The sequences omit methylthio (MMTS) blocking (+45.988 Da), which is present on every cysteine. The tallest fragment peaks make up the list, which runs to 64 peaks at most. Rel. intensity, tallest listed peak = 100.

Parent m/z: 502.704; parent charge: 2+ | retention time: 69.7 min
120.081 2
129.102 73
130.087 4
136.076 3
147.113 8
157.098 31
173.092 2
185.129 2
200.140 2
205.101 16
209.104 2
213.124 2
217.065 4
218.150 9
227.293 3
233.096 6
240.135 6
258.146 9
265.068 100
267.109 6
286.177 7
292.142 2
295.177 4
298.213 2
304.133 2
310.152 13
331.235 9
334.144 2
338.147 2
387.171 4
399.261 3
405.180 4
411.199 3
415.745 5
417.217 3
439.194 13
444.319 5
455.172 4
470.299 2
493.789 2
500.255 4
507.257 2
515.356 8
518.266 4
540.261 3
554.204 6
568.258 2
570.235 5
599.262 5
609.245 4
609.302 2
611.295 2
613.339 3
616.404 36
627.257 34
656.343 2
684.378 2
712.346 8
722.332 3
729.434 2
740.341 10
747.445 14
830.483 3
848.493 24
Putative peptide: TAHEMGIPC
How sure: very high
PTMs: only the fixed ones
Share of listed intensity explained: 36%
Backbone bonds with an ion: 6 of 8
Measured neutral mass: 1003.393 Da
Order taken from the database: T1-A2, P8-C9
Explained peaks:
120.081 2 ?
129.102 73 ?
130.087 4 ?
136.076 3 ?
147.113 8 ?
157.098 31 ?
173.092 2 b2
185.129 2 ?
200.140 2 ?
205.101 16 ?
209.104 2 ?
213.124 2 ?
217.065 4 ?
218.150 9 ?
227.293 3 ?
233.096 6 ?
240.135 6 ?
258.146 9 ?
265.068 100 y2
267.109 6 ?
286.177 7 ?
292.142 2 b3-H2O
295.177 4 ?
298.213 2 ?
304.133 2 ?
310.152 13 b3
331.235 9 ?
334.144 2 ?
338.147 2 int AHE
387.171 4 ?
399.261 3 ?
405.180 4 ?
411.199 3 a4
415.745 5 ?
417.217 3 ?
439.194 13 b4
444.319 5 ?
455.172 4 int HEMG
470.299 2 ?
493.789 2 ?
500.255 4 ?
507.257 2 ?
515.356 8 ?
518.266 4 ?
540.261 3 ?
554.204 6 ?
568.258 2 ?
570.235 5 b5
599.262 5 a6
609.245 4 b6-H2O
609.302 2 ?
611.295 2 ?
613.339 3 ?
616.404 36 ?
627.257 34 b6
656.343 2 ?
684.378 2 ?
712.346 8 a7
722.332 3 b7-H2O
729.434 2 ?
740.341 10 b7
747.445 14 ?
830.483 3 ?
848.493 24 ?

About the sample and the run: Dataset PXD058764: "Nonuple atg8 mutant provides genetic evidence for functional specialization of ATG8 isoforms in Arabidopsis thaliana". The analysed material came from Arabidopsis thaliana. The sample: strain: Col-0; material: seedlings, 7-day-old; extract: streptavidin pull-down of biotinylated proteins, on-bead trypsin digest. The protease here was trypsin. These are HCD spectra acquired on Orbitrap Exploris 480.